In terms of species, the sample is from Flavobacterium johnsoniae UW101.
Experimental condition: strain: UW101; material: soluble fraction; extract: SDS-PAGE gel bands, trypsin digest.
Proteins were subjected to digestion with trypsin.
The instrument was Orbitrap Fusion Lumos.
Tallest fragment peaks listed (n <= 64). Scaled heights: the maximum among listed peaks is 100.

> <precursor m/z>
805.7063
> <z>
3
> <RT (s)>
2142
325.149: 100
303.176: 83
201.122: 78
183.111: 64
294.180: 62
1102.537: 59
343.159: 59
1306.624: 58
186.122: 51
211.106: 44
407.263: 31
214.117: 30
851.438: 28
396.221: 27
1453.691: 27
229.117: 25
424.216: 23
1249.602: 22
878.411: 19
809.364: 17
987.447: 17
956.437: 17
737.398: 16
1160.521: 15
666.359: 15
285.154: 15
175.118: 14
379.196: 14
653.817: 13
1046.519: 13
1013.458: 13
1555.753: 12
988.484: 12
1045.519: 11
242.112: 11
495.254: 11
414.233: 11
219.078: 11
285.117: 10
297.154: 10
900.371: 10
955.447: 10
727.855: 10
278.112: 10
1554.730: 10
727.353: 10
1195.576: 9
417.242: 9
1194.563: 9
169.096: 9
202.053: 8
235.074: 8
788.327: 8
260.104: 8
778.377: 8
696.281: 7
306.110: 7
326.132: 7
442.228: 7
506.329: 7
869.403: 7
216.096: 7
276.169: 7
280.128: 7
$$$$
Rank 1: EVNVAM(ox)SNTFGFGGHNAC(cam)VLFK (confident, 99%)
Modifications: oxidation on M6 and carbamidomethylation on C18
Calculated mass: 2414.1147 Da
Mass error: -7.3 ppm
Intensity explained: 70%
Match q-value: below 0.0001
Source protein: 3-oxoacyl-[acyl-carrier-protein] synthase 2 (Fjoh_1138, A5FKU8)
Species: Flavobacterium johnsoniae
Precursor neutral mass: 2414.097 Da
Peak identities: 325.15 is b3-H2O, 201.12 is a2, 294.18 is y2, 1102.54 is y10, 343.16 is b3, 1306.62 is y12, 186.12 is internal-VN-CO, 211.11 is b2-H2O, 407.26 is y3, 214.12 is internal-VN, 851.44 is y7, 1453.69 is y13, 229.12 is b2, 424.22 is b4-H2O, 1249.60 is y11, 878.41 is y16(2+), 987.45 is y18(2+), 737.40 is y6, 666.36 is y5, 285.15 is internal-NVA, 653.82 is y12(2+), 1046.52 is y9 13C, 1045.52 is y9, 495.25 is b5-H2O, 414.23 is a4, 219.08 is internal-AM(ox), 955.45 is y18-CH4SO(2+), 727.86 is y13(2+) 13C, 1554.73 is y14, 727.35 is y13(2+), 235.07 is internal-M(ox)S, 260.10 is internal-C(cam)V, 306.11 is internal-AM(ox)S, 326.13 is b3-NH3, 442.23 is b4, 506.33 is y4, 869.40 is y16-H2O(2+), 216.10 is internal-NT, 276.17 is y2-H2O